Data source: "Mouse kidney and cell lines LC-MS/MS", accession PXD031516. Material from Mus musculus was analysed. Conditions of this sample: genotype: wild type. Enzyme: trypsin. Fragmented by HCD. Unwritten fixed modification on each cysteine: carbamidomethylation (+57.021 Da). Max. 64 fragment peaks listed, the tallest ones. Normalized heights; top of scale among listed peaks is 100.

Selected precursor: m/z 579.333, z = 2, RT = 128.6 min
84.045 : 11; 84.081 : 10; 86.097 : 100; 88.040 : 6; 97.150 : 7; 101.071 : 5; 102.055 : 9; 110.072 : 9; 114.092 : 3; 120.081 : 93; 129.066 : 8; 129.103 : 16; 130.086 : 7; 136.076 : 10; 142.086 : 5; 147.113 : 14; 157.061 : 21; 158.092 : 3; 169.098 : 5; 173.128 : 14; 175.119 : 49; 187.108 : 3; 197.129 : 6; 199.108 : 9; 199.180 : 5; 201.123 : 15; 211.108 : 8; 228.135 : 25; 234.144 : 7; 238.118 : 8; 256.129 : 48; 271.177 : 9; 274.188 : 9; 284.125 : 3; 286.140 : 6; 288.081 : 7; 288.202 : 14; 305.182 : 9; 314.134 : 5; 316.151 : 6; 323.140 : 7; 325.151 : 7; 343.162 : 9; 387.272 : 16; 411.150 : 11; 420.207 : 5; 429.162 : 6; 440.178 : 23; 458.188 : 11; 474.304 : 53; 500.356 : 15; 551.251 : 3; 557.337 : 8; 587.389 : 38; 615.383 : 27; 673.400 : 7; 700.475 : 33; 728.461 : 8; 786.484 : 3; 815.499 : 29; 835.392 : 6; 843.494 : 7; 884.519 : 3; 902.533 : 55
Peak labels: 175.119 y1 +R; 274.188 y2 +V; 387.272 y3 +L; 615.383 y5 +ID; 728.461 y6 +L; 843.494 y7 +D; 228.135 b2 +NL; 158.092 y1-NH3; 211.108 b2-NH3; 316.151 internal LSD; 86.097 imm. L/I; 88.040 imm. D
Match: NLSDLIDLVR
Match confidence: fairly high
Mods: none
Calculated monoisotopic mass: 1156.6452 Da
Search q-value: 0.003
From protein: Uncharacterized protein (Capzb, Q9D9A5)
Position in protein: 53-62
Protein's organism: Mus musculus
Neutral mass: 1156.651 Da
Residues whose order the peaks leave open: N1-L2, I6-D7